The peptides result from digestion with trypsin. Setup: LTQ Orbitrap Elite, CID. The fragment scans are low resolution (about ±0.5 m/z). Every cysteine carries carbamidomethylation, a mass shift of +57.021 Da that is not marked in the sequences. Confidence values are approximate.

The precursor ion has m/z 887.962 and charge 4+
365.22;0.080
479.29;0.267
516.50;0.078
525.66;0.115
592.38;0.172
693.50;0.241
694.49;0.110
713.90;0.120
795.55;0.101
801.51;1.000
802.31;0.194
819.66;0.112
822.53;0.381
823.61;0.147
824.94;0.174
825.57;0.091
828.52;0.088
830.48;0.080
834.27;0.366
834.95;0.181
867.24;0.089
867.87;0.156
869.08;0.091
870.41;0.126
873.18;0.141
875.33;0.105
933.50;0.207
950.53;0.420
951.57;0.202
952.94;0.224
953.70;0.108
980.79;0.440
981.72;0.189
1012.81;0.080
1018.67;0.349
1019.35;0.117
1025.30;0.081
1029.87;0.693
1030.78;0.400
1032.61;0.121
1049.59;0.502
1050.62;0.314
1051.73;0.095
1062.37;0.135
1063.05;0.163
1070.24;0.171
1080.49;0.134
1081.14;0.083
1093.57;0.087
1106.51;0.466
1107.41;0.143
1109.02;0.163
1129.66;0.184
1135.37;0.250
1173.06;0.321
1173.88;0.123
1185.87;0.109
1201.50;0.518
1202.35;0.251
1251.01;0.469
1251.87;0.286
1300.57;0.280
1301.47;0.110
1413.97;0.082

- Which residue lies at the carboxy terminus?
  Lysine, K.

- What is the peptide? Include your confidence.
  LDEPSSNKVLPITIHGDAAVTGQGVVQETLNMSK
How sure: 99%

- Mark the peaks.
  801.51 = b24 3+, 1029.87 = b20 2+, 1201.50 = b24 2+, 1049.59 = y9, 1251.01 = b25 2+, 950.53 = y8, 822.53 = y7, 834.27 = b25 3+, 1173.06 = b23 2+, 1050.62 = y9 iso1, 1300.57 = b26 2+, 479.29 = y4, 693.50 = y6, 952.94 = y19 2+ or b28 3+, 933.50 = y8-NH3, 951.57 = y8 iso1, 592.38 = y5, 823.61 = y7 iso1, 1032.61 = y9-NH3 or y30 3+, 694.49 = y6 iso1, 867.24 = y17 2+ or b26 3+, 365.22 = y3, 1012.81 = y20-H2O 2+, 516.50 = y9-H2O 2+

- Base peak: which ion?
  You are looking at b24 3+ at m/z 801.51, which corresponds to the first 24 residues (LDEPSSNKVLPITIHGDAAVTGQG), charge 3+.